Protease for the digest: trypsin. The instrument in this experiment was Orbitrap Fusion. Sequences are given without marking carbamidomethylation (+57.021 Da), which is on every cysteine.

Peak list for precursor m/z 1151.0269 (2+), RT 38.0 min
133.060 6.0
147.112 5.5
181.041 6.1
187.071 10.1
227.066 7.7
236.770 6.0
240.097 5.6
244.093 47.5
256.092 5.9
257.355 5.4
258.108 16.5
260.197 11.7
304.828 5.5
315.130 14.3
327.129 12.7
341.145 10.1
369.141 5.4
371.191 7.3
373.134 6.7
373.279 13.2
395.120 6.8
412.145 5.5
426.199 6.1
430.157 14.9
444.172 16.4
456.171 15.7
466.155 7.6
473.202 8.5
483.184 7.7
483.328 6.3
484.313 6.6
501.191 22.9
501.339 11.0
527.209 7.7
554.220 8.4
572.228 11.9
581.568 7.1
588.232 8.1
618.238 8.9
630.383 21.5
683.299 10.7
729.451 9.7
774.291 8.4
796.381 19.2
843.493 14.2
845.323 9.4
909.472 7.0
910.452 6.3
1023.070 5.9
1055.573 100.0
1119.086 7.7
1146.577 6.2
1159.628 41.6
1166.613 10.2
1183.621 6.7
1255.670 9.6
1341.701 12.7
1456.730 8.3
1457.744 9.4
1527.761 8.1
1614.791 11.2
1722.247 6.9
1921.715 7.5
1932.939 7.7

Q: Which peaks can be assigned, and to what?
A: y1 = 147.112, internal AD = 187.071, b2-17 = 227.066, internal EQ-18 = 240.097, b2 = 244.093, internal EQ = 258.108, y2 = 260.197, b3 = 315.130, internal PDN = 327.129, internal QPD = 341.145, internal EQL = 371.191, internal DAAD = 373.134, y3 = 373.279, b4-18 = 412.145, internal PDNV = 426.199, b4 = 430.157, a5 = 473.202, b5-18 = 483.184, y4-18 = 483.328, y4-17 = 484.313, b5 = 501.191, y4 = 501.339, b6-18 = 554.220, b6 = 572.228, y5 = 630.383, internal PDNVEQ = 683.299, y6 = 729.451, b8 = 774.291, y7 = 843.493, b9 = 845.323, y9 = 1055.573, y10-17 = 1166.613, y10 = 1183.621, y12 = 1341.701, y13 = 1456.730, y13 M+1 = 1457.744, y14 = 1527.761, y15 = 1614.791

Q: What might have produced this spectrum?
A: {"DQADAADSADSAQPDNVEQLIK": "99%"}

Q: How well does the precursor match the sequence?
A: Using the theoretical m/z of 1151.0275, one obtains an error of -0.5 ppm.

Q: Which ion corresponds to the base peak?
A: The signal at m/z 1055.573 corresponds to y9, namely the last 9 residues (PDNVEQLIK), charge 1+.